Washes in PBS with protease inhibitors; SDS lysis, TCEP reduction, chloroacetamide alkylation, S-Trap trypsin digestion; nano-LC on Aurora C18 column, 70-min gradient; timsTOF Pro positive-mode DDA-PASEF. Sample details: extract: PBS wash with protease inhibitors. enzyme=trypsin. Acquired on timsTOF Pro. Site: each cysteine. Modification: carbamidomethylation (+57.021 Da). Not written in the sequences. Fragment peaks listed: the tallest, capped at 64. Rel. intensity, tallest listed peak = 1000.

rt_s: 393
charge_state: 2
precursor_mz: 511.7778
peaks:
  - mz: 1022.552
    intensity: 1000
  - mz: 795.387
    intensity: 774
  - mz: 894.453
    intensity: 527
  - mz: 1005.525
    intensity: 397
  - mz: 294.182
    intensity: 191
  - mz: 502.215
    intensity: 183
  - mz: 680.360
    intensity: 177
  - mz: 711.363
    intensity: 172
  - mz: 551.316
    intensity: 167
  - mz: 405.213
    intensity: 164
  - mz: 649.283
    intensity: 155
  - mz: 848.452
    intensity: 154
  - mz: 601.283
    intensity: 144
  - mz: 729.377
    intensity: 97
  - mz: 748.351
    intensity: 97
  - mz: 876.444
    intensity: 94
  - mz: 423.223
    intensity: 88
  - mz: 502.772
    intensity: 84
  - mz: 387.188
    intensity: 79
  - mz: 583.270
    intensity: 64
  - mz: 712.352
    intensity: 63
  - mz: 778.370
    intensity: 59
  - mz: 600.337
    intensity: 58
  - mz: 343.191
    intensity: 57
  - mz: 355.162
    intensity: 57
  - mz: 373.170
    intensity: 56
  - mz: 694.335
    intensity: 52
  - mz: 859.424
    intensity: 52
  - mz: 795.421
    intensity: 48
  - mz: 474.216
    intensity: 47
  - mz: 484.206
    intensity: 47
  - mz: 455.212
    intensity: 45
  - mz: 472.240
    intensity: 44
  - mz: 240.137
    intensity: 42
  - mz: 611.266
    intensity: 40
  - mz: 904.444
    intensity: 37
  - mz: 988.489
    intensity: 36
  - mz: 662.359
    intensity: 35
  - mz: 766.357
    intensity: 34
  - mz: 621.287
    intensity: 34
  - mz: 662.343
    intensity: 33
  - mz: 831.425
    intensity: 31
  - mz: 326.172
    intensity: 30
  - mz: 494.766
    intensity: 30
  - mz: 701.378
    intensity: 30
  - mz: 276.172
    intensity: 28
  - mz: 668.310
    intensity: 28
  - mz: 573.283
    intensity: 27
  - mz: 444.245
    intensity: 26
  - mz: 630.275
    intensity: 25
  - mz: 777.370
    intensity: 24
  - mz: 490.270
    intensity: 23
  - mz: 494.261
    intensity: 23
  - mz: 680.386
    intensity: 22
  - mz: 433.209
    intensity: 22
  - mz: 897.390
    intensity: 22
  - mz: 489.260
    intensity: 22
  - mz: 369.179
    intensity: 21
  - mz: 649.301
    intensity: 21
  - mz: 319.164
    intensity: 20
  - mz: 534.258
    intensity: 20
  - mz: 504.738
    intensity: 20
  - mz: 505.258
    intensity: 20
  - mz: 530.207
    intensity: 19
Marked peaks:
276.17 y2-H2O
294.18 y2
326.17 b3-NH3
355.16 internal DEK-H2O
369.18 internal EKE-H2O
373.17 internal DEK
387.19 internal EKE
405.21 y3-H2O
423.22 y3
444.25 a4
455.21 b4-NH3
472.24 b4
502.22 internal DEKE
502.77 precursor-H2O 2+
534.26 internal EKEF
551.32 y4
600.34 b5
662.34 y5-H2O
680.36 y5
701.38 a6
711.36 b6-H2O
712.35 b6-NH3
729.38 b6
777.37 y6-H2O
795.39 y6
848.45 a7
859.42 b7-NH3
876.44 b7
894.45 y7
1022.55 precursor
Proposed peptides:
1. KVDEKEFK (prob. 0.99)
Molecular formula: C46H75N11O15
Matched intensity: 72%
Backbone bonds with an ion: 7 of 7
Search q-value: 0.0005
Order not shown by the fragments: none